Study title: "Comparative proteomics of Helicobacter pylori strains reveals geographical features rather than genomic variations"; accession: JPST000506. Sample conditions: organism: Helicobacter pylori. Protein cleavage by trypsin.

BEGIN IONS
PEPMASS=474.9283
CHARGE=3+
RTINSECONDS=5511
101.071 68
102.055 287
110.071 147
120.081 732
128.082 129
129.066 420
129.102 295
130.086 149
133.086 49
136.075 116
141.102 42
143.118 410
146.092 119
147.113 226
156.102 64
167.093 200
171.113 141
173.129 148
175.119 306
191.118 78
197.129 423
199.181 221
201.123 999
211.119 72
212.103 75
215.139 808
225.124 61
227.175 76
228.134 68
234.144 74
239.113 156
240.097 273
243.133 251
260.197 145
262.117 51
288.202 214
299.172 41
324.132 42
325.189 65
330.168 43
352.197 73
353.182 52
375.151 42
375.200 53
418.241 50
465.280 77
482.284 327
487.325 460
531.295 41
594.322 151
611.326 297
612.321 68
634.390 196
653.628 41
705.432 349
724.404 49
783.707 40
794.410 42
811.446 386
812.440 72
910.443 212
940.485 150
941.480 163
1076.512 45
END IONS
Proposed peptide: QQILESLEH(cam)LR (90%)
Elemental formula: C61H103N19O20 | Precursor mass error: +0.3 ppm | Matched intensity: 28% | Bond coverage: 7 of 10 | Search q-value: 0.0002 | Protein match: Fumarate hydratase class II (fumC, O25883) | Measured neutral mass: 1421.763 Da | Order not shown by the fragments: Q1-L4
Assigned peaks: {"y1": 175.119, "y2": 288.202, "y3": 482.284, "y4": 611.326, "y5": 724.404, "y6": 811.446, "y7": 940.485, "b7": 812.440, "b8": 941.480, "y6-NH3": 794.410, "b2-H2O": 239.113, "b2-NH3": 240.097, "b3-H2O": 352.197, "b3-NH3": 353.182, "b4-H2O": 465.280, "b5-H2O": 594.322, "a1": 101.071, "LES internal": 330.168, "immonium E": 102.055, "immonium H": 110.071}